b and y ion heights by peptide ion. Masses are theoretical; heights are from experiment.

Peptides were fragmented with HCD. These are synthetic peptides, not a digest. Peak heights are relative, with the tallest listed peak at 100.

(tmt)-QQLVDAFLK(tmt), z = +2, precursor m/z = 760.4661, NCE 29
(358.229 41) = b(1)
(376.276 46) = y(1)
(486.287 12) = b(2)
(489.360 28) = y(2)
(599.371 27) = b(3)
(636.428 9) = y(3)
(698.440 29) = b(4)
(707.465 100) = y(4)
(813.467 81) = b(5)
(822.492 31) = y(5)
(884.504 24) = b(6)
(921.561 34) = y(6)
(1031.572 25) = b(7)
(1034.645 30) = y(7)
(1144.656 36) = b(8)
(1162.703 45) = y(8)

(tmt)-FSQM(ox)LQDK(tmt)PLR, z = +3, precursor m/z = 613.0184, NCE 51
(175.119 100) = y(1)
(288.203 4) = y(2)
(371.760 38) = y(4)^2
(377.239 56) = b(1)
(385.256 44) = y(3)
(464.271 65) = b(2)
(549.845 3) = y(7)^2
(592.329 62) = b(3)
(739.365 3) = b(4)
(742.514 19) = y(4)
(857.541 2) = y(5)
(985.599 4) = y(6)

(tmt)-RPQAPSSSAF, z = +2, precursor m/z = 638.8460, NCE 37
(166.086 60) = y(1)
(237.123 28) = y(2)
(386.271 25) = b(1)
(390.240 13) = b(5)^2
(433.756 15) = b(6)^2
(477.272 31) = b(7)^2
(520.788 100) = b(8)^2
(556.307 41) = b(9)^2
(595.272 14) = y(6)
(611.383 10) = b(3)
(682.420 13) = b(4)
(866.505 9) = b(6)
(891.421 8) = y(9)
(953.537 15) = b(7)
(1040.569 27) = b(8)
(1111.606 11) = b(9)

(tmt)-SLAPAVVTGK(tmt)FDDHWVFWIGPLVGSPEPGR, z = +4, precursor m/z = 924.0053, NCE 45
(175.119 29) = y(1)
(317.202 32) = b(1)
(329.193 59) = y(3)
(430.286 48) = b(2)
(501.323 100) = b(3)
(555.289 18) = y(5)
(598.376 5) = b(4)
(633.024 12) = b(14)^3
(669.413 67) = b(5)
(691.942 10) = b(10)^2
(695.051 5) = b(15)^3
(699.342 26) = y(7)
(765.476 6) = b(11)^2
(768.482 50) = b(6)
(798.410 19) = y(8)
(822.990 18) = b(12)^2
(867.550 14) = b(7)
(880.503 76) = b(13)^2
(911.495 7) = y(9)
(949.033 21) = b(14)^2
(968.598 6) = b(8)
(1008.547 21) = y(10)
(1065.569 48) = y(11)
(1091.607 4) = b(16)^2
(1178.653 18) = y(12)
(1364.732 6) = y(13)
(1511.801 5) = y(14)
(1512.800 6) = y(25)^2

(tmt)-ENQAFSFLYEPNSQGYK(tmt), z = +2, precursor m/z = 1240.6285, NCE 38
(359.213 32) = b(1)
(376.276 51) = y(1)
(473.256 32) = b(2)
(539.339 21) = y(2)
(596.361 55) = y(3)
(601.314 61) = b(3)
(672.351 62) = b(4)
(724.419 15) = y(4)
(811.451 24) = y(5)
(819.420 47) = b(5)
(906.452 42) = b(6)
(925.494 8) = y(6)
(1022.547 100) = y(7)
(1053.520 34) = b(7)
(1151.589 16) = y(8)
(1166.604 30) = b(8)
(1314.653 11) = y(9)
(1329.668 13) = b(9)
(1427.737 5) = y(10)
(1458.710 10) = b(10)
(1574.805 3) = y(11)
(1661.837 2) = y(12)
(1808.906 2) = y(13)

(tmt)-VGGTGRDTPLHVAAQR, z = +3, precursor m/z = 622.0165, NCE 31
(175.119 50) = y(1)
(436.743 100) = b(7)^2
(768.406 50) = y(15)^2
(845.465 50) = b(15)^2

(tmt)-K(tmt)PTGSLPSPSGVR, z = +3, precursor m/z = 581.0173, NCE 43
(175.119 69) = y(1)
(258.150 9) = y(5)^2
(274.187 3) = y(2)
(294.218 43) = b(1)^2
(331.209 10) = y(3)
(342.744 4) = b(2)^2
(350.193 3) = y(7)^2
(393.268 12) = b(3)^2
(418.241 11) = y(4)
(421.779 30) = b(4)^2
(465.295 100) = b(5)^2
(515.294 50) = y(5)
(521.837 68) = b(6)^2
(570.363 6) = b(7)^2
(587.428 46) = b(1)
(602.326 26) = y(6)
(613.879 36) = b(8)^2
(699.378 95) = y(7)
(705.922 3) = b(10)^2
(734.432 4) = b(11)^2
(783.966 4) = b(12)^2
(812.462 10) = y(8)
(842.550 5) = b(4)
(899.495 7) = y(9)
(929.582 16) = b(5)
(956.516 13) = y(10)
(1042.666 9) = b(6)
(1057.564 9) = y(11)
(1154.616 67) = y(12)
(1226.751 2) = b(8)

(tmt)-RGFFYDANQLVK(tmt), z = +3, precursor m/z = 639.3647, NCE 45
(193.639 3) = b(1)^2
(222.150 6) = b(2)^2
(295.684 5) = b(3)^2
(369.218 9) = b(4)^2
(376.276 89) = y(1)
(386.271 12) = b(1)
(443.293 3) = b(2)
(450.750 9) = b(5)^2
(475.344 72) = y(2)
(508.264 100) = b(6)^2
(543.782 7) = b(7)^2
(588.428 22) = y(3)
(590.361 6) = b(3)
(600.804 14) = b(8)^2
(664.833 2) = b(9)^2
(716.487 3) = y(4)
(737.430 12) = b(4)
(830.530 2) = y(5)
(900.493 6) = b(5)
(1015.520 36) = b(6)
(1086.557 4) = b(7)
(1200.600 9) = b(8)

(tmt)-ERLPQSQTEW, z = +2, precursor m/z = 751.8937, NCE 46
(205.097 70) = y(1)
(359.213 70) = b(1)
(427.258 35) = b(5)^2
(470.774 22) = b(6)^2
(515.314 100) = b(2)
(534.804 39) = b(7)^2
(585.327 9) = b(8)^2
(628.398 17) = b(3)
(725.451 35) = b(4)
(853.509 26) = b(5)
(940.541 35) = b(6)
(1144.575 9) = y(9)

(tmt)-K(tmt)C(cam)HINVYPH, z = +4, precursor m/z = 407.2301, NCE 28
(156.077 25) = y(1)
(253.130 27) = y(2)
(294.218 1) = b(1)^2
(295.511 9) = b(3)^3
(333.205 4) = b(4)^3
(371.220 25) = b(5)^3
(371.698 2) = y(6)^2
(374.233 8) = b(2)^2
(404.243 14) = b(6)^3
(416.193 6) = y(3)
(442.762 100) = b(3)^2
(458.597 2) = b(7)^3
(490.948 3) = b(8)^3
(499.305 5) = b(4)^2
(515.261 4) = y(4)
(556.326 9) = b(5)^2
(605.860 9) = b(6)^2
(629.304 9) = y(5)
(687.392 4) = b(7)^2

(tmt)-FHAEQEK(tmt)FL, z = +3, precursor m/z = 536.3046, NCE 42
(132.102 3) = y(1)
(257.652 100) = b(2)^2
(279.170 11) = y(2)
(293.171 27) = b(3)^2
(357.692 29) = b(4)^2
(377.239 68) = b(1)
(421.722 16) = b(5)^2
(486.243 3) = b(6)^2
(514.298 87) = b(2)
(585.335 21) = b(3)
(636.428 19) = y(3)
(664.872 2) = b(7)^2
(714.377 19) = b(4)
(765.471 11) = y(4)
(842.436 2) = b(5)
(893.529 5) = y(5)
(971.478 2) = b(6)
(1022.572 2) = y(6)

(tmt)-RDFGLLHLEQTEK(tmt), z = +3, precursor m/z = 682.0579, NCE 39
(251.153 37) = b(2)^2
(353.198 15) = b(4)^2
(376.276 100) = y(1)
(386.271 16) = b(1)
(409.740 22) = b(5)^2
(466.282 36) = b(6)^2
(501.298 9) = b(2)
(505.318 33) = y(2)
(534.811 42) = b(7)^2
(591.353 12) = b(8)^2
(606.366 43) = y(3)
(705.388 24) = b(4)
(734.425 30) = y(4)
(818.472 56) = b(5)
(863.467 38) = y(5)
(931.556 64) = b(6)
(976.551 21) = y(6)
(1068.615 9) = b(7)

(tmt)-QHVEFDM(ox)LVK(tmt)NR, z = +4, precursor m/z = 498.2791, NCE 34
(120.081 4) = imm F
(175.119 5) = y(1)
(248.147 43) = b(2)^2
(289.162 1) = y(2)
(297.682 19) = b(3)^2
(323.714 3) = y(3)^2
(358.229 25) = b(1)
(362.203 34) = b(4)^2
(373.248 5) = y(4)^2
(429.790 7) = y(5)^2
(435.737 5) = b(5)^2
(493.251 13) = b(6)^2
(495.288 100) = b(2)
(499.276 1) = y(10)^3
(503.307 13) = y(6)^2
(544.962 1) = y(11)^3
(560.821 10) = y(7)^2
(566.768 5) = b(7)^2
(594.356 5) = b(3)
(634.355 26) = y(8)^2
(698.876 32) = y(9)^2
(723.399 3) = b(4)
(748.411 5) = y(10)^2